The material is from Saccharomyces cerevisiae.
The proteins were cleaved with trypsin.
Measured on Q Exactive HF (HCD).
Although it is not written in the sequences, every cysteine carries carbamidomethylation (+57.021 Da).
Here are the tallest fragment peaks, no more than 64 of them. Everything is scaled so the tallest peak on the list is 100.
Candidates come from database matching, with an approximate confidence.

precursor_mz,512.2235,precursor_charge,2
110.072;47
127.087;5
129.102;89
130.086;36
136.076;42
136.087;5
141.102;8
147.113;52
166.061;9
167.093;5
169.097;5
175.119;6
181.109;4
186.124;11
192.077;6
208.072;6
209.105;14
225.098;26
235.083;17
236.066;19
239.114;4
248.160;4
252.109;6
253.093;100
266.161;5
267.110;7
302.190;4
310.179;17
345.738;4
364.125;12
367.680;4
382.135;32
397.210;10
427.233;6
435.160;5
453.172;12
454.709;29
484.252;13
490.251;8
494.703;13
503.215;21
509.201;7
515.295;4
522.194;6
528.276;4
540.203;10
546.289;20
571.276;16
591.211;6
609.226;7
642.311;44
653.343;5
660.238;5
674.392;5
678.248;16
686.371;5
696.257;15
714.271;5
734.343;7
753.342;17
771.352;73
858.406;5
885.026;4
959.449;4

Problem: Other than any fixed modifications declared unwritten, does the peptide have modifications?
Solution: No, none.

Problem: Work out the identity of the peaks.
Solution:
147.113: y1
310.179: y2
397.210: y3
571.276: y5
642.311: y6
771.352: y7
454.709: y8++
253.093: b2
382.135: b3
453.172: b4
540.203: b5
714.271: b7
129.102: y1-H2O
130.086: y1-NH3
753.342: y7-H2O
235.083: b2-H2O
364.125: b3-H2O
435.160: b4-H2O
522.194: b5-H2O
609.226: b6-H2O
696.257: b7-H2O
225.098: a2
503.215: parent-H2O++
239.114: int HE-CO
267.110: int HE
110.072: immonium H
136.076: immonium Y

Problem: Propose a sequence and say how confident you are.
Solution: DHEASSSYK [secure, 99%]

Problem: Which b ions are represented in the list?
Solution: b2, b3, b4, b5 and b7.

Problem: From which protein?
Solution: Saccharopepsin (PEP4, P07267), residues 134 to 142.

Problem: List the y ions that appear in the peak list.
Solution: y1, y2, y3, y5, y6, y7 and y8.